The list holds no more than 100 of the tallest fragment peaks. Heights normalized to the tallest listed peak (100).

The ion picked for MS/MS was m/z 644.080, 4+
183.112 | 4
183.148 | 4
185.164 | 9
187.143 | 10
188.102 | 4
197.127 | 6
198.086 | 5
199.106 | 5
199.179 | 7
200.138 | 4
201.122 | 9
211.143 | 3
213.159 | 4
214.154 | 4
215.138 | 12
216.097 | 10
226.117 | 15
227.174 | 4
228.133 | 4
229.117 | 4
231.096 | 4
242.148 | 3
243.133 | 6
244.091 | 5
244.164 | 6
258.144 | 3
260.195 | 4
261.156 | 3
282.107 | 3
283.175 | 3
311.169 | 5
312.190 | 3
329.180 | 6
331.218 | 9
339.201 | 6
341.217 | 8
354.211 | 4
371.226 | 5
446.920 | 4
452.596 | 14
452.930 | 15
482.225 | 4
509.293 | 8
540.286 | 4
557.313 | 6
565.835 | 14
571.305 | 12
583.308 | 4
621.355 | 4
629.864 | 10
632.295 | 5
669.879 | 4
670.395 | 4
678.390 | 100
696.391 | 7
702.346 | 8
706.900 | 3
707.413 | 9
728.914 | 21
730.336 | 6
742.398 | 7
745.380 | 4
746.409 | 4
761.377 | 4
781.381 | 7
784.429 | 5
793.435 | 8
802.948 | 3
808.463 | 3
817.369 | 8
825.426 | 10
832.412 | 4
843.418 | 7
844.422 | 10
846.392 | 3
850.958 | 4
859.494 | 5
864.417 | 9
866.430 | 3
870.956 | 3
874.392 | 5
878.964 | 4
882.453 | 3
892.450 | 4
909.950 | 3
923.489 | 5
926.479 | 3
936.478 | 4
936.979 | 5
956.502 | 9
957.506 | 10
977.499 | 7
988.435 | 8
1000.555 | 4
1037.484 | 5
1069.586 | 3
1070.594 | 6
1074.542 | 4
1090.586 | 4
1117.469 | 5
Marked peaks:
| m/z | ion |
|---|---|
| 331.218 | y2+ +RR |
| 557.313 | y4+ +PE |
| 670.395 | y5+ +L |
| 509.293 | y8++ +FTV |
| 565.835 | y9++ +L |
| 629.864 | y10++ +Q |
| 678.390 | y11++ +P |
| 452.596 | y11+++ |
| 728.914 | y12++ +T |
| 793.435 | y13++ +E |
| 878.964 | y15++ +GN |
| 936.478 | y16++ +D |
| 371.226 | b3+ +KIE |
| 571.305 | b5+ +EA |
| 702.346 | b6+ +M |
| 817.369 | b7+ +D |
| 874.392 | b8+ +G |
| 988.435 | b9+ +N |
| 1117.469 | b10+ +E |
| 540.286 | y4-NH3+ |
| 1000.555 | y8-NH3+ |
| 621.355 | y10-NH3++ |
| 669.879 | y11-NH3++ |
| 784.429 | y13-H2O++ |
| 339.201 | internal PQL |
| 452.930 | y11+++ isotope |
| 936.979 | y16++ isotope |
Top hit: KIEEAMDGNETPQLFTVLPERR [near certain, 99%]
PTMs: none | Chemical formula: C111H181N31O37S | Calculated mass: 2572.2955 Da | Share of listed intensity explained: 43% | Source protein: Splicing factor 3b, subunit 2 (SF3B2, A0A671VAC5) | Taxon: Sparus aurata | Measured neutral mass: 2572.291 Da | Order not fixed by the main ion series: K1-E3, E4-A5, F15-V17, P19-E20

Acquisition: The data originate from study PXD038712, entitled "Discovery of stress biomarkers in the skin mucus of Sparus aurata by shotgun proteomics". The sample material stems from Sparus aurata. Sample conditions: material: skin mucus; treatment: hypoxia. Peptides were produced with trypsin as the protease. Data acquired on Q Exactive.